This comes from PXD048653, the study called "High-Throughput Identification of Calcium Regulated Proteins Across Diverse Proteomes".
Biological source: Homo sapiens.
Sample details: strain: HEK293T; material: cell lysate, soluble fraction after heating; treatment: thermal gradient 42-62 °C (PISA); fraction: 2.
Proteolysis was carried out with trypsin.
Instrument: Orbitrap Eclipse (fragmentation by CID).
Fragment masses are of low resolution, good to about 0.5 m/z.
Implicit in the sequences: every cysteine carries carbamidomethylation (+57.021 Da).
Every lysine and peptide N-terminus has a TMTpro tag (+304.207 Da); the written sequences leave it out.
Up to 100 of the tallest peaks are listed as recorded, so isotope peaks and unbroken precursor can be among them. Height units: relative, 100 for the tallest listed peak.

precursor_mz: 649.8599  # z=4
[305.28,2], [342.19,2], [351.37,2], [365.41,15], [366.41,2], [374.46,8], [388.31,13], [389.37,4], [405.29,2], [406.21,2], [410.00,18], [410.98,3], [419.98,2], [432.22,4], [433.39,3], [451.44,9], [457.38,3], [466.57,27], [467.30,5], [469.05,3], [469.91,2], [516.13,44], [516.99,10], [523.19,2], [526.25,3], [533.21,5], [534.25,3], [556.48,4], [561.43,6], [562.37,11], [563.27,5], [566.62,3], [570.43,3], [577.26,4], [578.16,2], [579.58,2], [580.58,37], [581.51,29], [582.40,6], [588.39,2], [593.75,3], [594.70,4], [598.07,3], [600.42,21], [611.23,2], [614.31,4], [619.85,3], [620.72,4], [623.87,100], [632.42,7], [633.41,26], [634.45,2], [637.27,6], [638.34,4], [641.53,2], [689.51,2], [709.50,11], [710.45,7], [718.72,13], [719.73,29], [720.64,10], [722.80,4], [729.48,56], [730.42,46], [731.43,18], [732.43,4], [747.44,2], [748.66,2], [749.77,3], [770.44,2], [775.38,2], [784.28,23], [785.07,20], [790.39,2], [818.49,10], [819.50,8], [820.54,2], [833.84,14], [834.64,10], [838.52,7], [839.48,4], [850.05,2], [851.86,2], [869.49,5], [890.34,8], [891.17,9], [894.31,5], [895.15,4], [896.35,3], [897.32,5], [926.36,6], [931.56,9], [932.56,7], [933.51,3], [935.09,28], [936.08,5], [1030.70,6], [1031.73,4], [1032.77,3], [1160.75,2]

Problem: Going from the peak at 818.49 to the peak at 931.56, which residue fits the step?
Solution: Peak-to-peak difference 113.07; matches leucine or isoleucine (L/I), residue mass 113.08.

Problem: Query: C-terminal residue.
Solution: Arginine, symbol R.

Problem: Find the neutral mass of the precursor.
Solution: 2595.410 Da, which is the difference m/z − 1.00728 multiplied by 4.

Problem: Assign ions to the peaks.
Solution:
mz,ion
365.41,y6^2+
405.29,a1
432.22,y3
516.13,y4-NH3 or b6^2+
561.43,b2
580.58,b7^2+
632.42,y5
709.50,b9-H2O^2+
718.72,b9^2+
719.73,y9^2+
729.48,y6
747.44,b3
784.28,y10^2+
818.49,b4
833.84,y11^2+
890.34,y12^2+
931.56,b5
1030.70,b6
1031.73,b6 M+1

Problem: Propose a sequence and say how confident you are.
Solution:
* QQWALVEFEKPVTCPR | confident, 99%

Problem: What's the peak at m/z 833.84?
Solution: At m/z 833.84 the ion is y11^2+, which denotes the last 11 residues (VEFEKPVTCPR), charge 2+.

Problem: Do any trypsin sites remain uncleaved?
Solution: There are none.